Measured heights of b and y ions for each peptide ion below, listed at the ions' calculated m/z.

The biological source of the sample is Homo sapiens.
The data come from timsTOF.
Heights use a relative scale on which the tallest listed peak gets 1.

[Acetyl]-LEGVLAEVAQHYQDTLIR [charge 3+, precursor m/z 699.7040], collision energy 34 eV
<peak mz="285.145" i="0.61"/> <b2>;
<peak mz="342.166" i="0.76"/> <b3>;
<peak mz="401.287" i="0.30"/> <y3>;
<peak mz="441.234" i="0.40"/> <b4>;
<peak mz="502.335" i="0.36"/> <y4>;
<peak mz="554.318" i="0.22"/> <b5>;
<peak mz="617.362" i="0.71"/> <y5>;
<peak mz="622.823" i="0.36"/> <y10^2+>;
<peak mz="625.356" i="0.48"/> <b6>;
<peak mz="672.357" i="0.87"/> <y11^2+>;
<peak mz="736.878" i="0.24"/> <y12^2+>;
<peak mz="745.420" i="0.16"/> <y6>;
<peak mz="754.398" i="0.44"/> <b7>;
<peak mz="772.397" i="0.71"/> <y13^2+>;
<peak mz="828.939" i="1.00"/> <y14^2+>;
<peak mz="853.467" i="0.22"/> <b8>;
<peak mz="878.473" i="0.35"/> <y15^2+>;
<peak mz="906.984" i="0.58"/> <y16^2+>;
<peak mz="908.484" i="0.21"/> <y7>;
<peak mz="924.504" i="0.17"/> <b9>;
<peak mz="971.505" i="0.65"/> <y17^2+>;
<peak mz="1045.542" i="0.36"/> <y8>;
<peak mz="1173.601" i="0.39"/> <y9>;
<peak mz="1244.638" i="0.19"/> <y10>;
<peak mz="1543.786" i="0.41"/> <y13>

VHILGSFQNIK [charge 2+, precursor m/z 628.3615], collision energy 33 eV
<peak mz="237.135" i="0.37"/> <b2>;
<peak mz="350.219" i="1.00"/> <b3>;
<peak mz="374.240" i="0.58"/> <y3>;
<peak mz="463.303" i="0.20"/> <b4>;
<peak mz="502.298" i="0.19"/> <y4>;
<peak mz="607.356" i="0.13"/> <b6>;
<peak mz="649.367" i="0.46"/> <y5>;
<peak mz="736.399" i="0.43"/> <y6>;
<peak mz="754.425" i="0.16"/> <b7>;
<peak mz="793.420" i="0.99"/> <y7>;
<peak mz="882.483" i="0.32"/> <b8>;
<peak mz="906.504" i="0.48"/> <y8>;
<peak mz="996.526" i="0.25"/> <b9>;
<peak mz="1019.588" i="0.56"/> <y9>;
<peak mz="1109.610" i="0.32"/> <b10>

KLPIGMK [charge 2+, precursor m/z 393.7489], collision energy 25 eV
<peak mz="278.153" i="0.20"/> <y2>;
<peak mz="335.175" i="0.34"/> <y3>;
<peak mz="448.259" i="0.20"/> <y4>;
<peak mz="545.312" i="1.00"/> <y5>;
<peak mz="640.385" i="0.24"/> <b6>;
<peak mz="658.396" i="0.20"/> <y6>

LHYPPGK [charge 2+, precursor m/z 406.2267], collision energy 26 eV
<peak mz="251.150" i="0.53"/> <b2>;
<peak mz="301.187" i="0.33"/> <y3>;
<peak mz="561.303" i="1.00"/> <y5>;
<peak mz="665.341" i="0.12"/> <b6>;
<peak mz="698.362" i="0.88"/> <y6>

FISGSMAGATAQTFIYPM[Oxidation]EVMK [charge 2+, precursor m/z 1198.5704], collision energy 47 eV
<peak mz="377.222" i="0.19"/> <y3>;
<peak mz="506.264" i="0.73"/> <y4>;
<peak mz="623.286" i="0.39"/> <b6>;
<peak mz="750.352" i="0.89"/> <y6>;
<peak mz="751.344" i="1.00"/> <b8>;
<peak mz="822.381" i="0.35"/> <b9>;
<peak mz="913.416" i="0.74"/> <y7>;
<peak mz="923.429" i="0.33"/> <b10>;
<peak mz="994.466" i="0.27"/> <b11>;
<peak mz="1026.500" i="0.39"/> <y8>;
<peak mz="1173.568" i="0.37"/> <y9>;
<peak mz="1223.573" i="0.25"/> <b13>;
<peak mz="1274.616" i="0.73"/> <y10>;
<peak mz="1402.675" i="0.30"/> <y11>;
<peak mz="1473.712" i="0.52"/> <y12>;
<peak mz="1483.725" i="0.68"/> <b15>;
<peak mz="1646.788" i="0.42"/> <b16>

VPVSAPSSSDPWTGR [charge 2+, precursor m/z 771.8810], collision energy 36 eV
<peak mz="296.197" i="0.58"/> <b3>;
<peak mz="333.188" i="0.26"/> <y3>;
<peak mz="383.229" i="0.41"/> <b4>;
<peak mz="454.266" i="1.00"/> <b5>;
<peak mz="616.320" i="0.84"/> <y5>;
<peak mz="725.383" i="0.35"/> <b8>;
<peak mz="731.347" i="0.17"/> <y6>;
<peak mz="812.415" i="0.24"/> <b9>;
<peak mz="818.379" i="0.38"/> <y7>;
<peak mz="905.411" i="0.42"/> <y8>;
<peak mz="927.442" i="0.69"/> <b10>;
<peak mz="992.443" i="0.23"/> <y9>;
<peak mz="1089.496" i="0.75"/> <y10>;
<peak mz="1160.533" i="0.38"/> <y11>;
<peak mz="1247.565" i="0.30"/> <y12>;
<peak mz="1346.634" i="0.18"/> <y13>

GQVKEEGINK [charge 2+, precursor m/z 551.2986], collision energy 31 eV
<peak mz="261.156" i="0.76"/> <y2>;
<peak mz="285.156" i="0.35"/> <b3>;
<peak mz="374.240" i="0.39"/> <y3>;
<peak mz="431.261" i="0.26"/> <y4>;
<peak mz="542.293" i="0.55"/> <b5>;
<peak mz="560.304" i="0.27"/> <y5>;
<peak mz="671.336" i="0.23"/> <b6>;
<peak mz="689.346" i="0.20"/> <y6>;
<peak mz="728.357" i="0.67"/> <b7>;
<peak mz="817.441" i="0.17"/> <y7>;
<peak mz="841.441" i="0.20"/> <b8>;
<peak mz="916.510" i="1.00"/> <y8>

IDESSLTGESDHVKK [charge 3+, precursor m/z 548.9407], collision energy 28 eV
<peak mz="229.118" i="0.22"/> <b2>;
<peak mz="275.208" i="0.12"/> <y2>;
<peak mz="358.161" i="0.22"/> <b3>;
<peak mz="374.276" i="0.19"/> <y3>;
<peak mz="445.193" i="0.07"/> <b4>;
<peak mz="450.233" i="0.30"/> <y8^2+>;
<peak mz="500.757" i="0.45"/> <y9^2+>;
<peak mz="511.335" i="0.17"/> <y4>;
<peak mz="532.225" i="0.13"/> <b5>;
<peak mz="557.299" i="0.24"/> <y10^2+>;
<peak mz="600.815" i="0.35"/> <y11^2+>;
<peak mz="626.362" i="0.06"/> <y5>;
<peak mz="644.331" i="0.44"/> <y12^2+>;
<peak mz="645.309" i="0.17"/> <b6>;
<peak mz="708.852" i="0.71"/> <y13^2+>;
<peak mz="713.394" i="0.24"/> <y6>;
<peak mz="766.365" i="1.00"/> <y14^2+>;
<peak mz="842.437" i="0.10"/> <y7>;
<peak mz="899.458" i="0.10"/> <y8>;
<peak mz="1000.506" i="0.16"/> <y9>;
<peak mz="1113.590" i="0.11"/> <y10>;
<peak mz="1200.622" i="0.08"/> <y11>;
<peak mz="1287.654" i="0.07"/> <y12>;
<peak mz="1370.607" i="0.18"/> <b13>

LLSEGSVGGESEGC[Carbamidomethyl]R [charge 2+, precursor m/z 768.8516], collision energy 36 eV
<peak mz="227.175" i="0.48"/> <b2>;
<peak mz="314.207" i="0.34"/> <b3>;
<peak mz="335.150" i="0.29"/> <y2>;
<peak mz="392.171" i="0.50"/> <y3>;
<peak mz="443.250" i="0.19"/> <b4>;
<peak mz="500.271" i="0.55"/> <b5>;
<peak mz="521.214" i="0.18"/> <y4>;
<peak mz="587.304" i="0.29"/> <b6>;
<peak mz="608.246" i="0.33"/> <y5>;
<peak mz="686.372" i="0.20"/> <b7>;
<peak mz="737.288" i="0.18"/> <y6>;
<peak mz="743.393" i="0.14"/> <b8>;
<peak mz="794.310" i="0.26"/> <y7>;
<peak mz="851.331" i="1.00"/> <y8>;
<peak mz="929.457" i="0.19"/> <b10>;
<peak mz="950.400" i="0.34"/> <y9>;
<peak mz="1016.490" i="0.29"/> <b11>;
<peak mz="1037.432" i="0.07"/> <y10>;
<peak mz="1094.453" i="0.52"/> <y11>;
<peak mz="1145.532" i="0.11"/> <b12>;
<peak mz="1223.496" i="0.19"/> <y12>;
<peak mz="1310.528" i="0.69"/> <y13>;
<peak mz="1423.612" i="0.15"/> <y14>